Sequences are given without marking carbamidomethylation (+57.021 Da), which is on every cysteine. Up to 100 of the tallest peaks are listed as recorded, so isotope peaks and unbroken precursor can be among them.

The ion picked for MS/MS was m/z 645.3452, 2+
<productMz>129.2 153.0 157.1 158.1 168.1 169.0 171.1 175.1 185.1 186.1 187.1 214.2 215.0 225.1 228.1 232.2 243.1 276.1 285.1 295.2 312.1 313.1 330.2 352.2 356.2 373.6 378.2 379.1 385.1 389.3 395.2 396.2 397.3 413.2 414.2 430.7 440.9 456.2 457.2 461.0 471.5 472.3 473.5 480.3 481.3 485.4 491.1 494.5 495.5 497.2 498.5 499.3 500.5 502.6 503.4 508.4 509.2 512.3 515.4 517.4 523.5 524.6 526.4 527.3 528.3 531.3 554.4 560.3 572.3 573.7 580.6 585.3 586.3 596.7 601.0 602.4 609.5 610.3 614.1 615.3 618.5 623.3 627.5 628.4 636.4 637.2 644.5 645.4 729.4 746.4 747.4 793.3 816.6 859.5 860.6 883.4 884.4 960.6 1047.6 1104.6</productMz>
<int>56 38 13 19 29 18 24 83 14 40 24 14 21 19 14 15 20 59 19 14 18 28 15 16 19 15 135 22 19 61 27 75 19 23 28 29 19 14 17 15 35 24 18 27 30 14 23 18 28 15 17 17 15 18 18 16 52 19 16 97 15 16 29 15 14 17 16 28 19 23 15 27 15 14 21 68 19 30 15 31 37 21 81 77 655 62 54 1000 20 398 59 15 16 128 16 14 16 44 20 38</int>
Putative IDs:
1) QGGSTITQQITR [99%]
Chemical formula: C52H92N18O20
Theoretical neutral mass: 1288.6735 Da
Mass error: +1.8 ppm
Intensity explained: 42%
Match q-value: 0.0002
Residues whose order the peaks leave open: Q1-G2, T7-Q8
Marked peaks:
prec-H2O²⁺: 636.4
y6: 746.4
y7: 859.5
y4: 517.4
y1: 175.1
y5-H2O or b7-H2O: 627.5
y3: 389.3
y2: 276.1
y6 M+1: 747.4
y8: 960.6
b2: 186.1
y10: 1104.6
b6-H2O: 526.4
b2-H2O: 168.1
b5-NH3: 414.2
b4-NH3: 313.1
b5-H2O: 413.2
a3: 215.0
b3: 243.1
y9: 1047.6
y6-NH3: 729.4
b3-H2O: 225.1
b4-H2O: 312.1
b9-NH3: 884.4
y7 M+1: 860.6
b4: 330.2
b9-H2O: 883.4

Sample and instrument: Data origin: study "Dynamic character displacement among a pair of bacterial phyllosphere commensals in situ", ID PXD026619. Organisms in this study: Rhizobium sp. Leaf68 and Sphingomonas sp. Leaf257. The proteins had been digested by trypsin. Recorded with HCD fragmentation (instrument: Orbitrap Fusion). The fragment scans are low resolution (about ±0.5 m/z).